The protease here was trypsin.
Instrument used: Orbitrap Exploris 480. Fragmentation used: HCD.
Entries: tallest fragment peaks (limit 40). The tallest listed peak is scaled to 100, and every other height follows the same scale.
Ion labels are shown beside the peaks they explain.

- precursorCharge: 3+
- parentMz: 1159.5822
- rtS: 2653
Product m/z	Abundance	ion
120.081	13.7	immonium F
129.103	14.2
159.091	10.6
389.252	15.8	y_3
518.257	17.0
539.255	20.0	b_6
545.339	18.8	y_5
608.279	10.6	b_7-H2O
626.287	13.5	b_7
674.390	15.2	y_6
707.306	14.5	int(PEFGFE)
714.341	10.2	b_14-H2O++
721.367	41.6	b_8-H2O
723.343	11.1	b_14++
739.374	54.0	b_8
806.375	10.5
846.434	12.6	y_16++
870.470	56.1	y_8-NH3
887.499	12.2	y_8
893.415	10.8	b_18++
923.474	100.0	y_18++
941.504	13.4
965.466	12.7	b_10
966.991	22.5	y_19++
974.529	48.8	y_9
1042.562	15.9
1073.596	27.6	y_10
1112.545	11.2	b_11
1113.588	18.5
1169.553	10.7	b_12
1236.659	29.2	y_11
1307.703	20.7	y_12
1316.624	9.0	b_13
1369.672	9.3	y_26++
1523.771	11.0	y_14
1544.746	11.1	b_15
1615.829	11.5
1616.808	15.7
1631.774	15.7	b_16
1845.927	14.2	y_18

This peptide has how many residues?
Residue count: 34.

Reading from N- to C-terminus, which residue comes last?
Arginine, written R.

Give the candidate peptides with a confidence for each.
GSSGHISIPEFGFEVSPGPASEAYVSNVEGVLTR (0.99)

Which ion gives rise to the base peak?
m/z 923.474 is assigned as y_18++, that is, the last 18 residues (PGPASEAYVSNVEGVLTR), charge 2+.

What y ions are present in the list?
y3, y5, y6, y8, y9, y10, y11, y12, y14, y16, y18, y19 and y26.

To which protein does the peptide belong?
Zn-finger, ZPR1 type:Zn-finger, ZPR1-related type (MMP1446, Q6LXA6, Methanococcus maripaludis), residues 79 to 112.

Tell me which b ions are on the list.
b6, b7, b8, b10, b11, b12, b13, b14, b15, b16 and b18.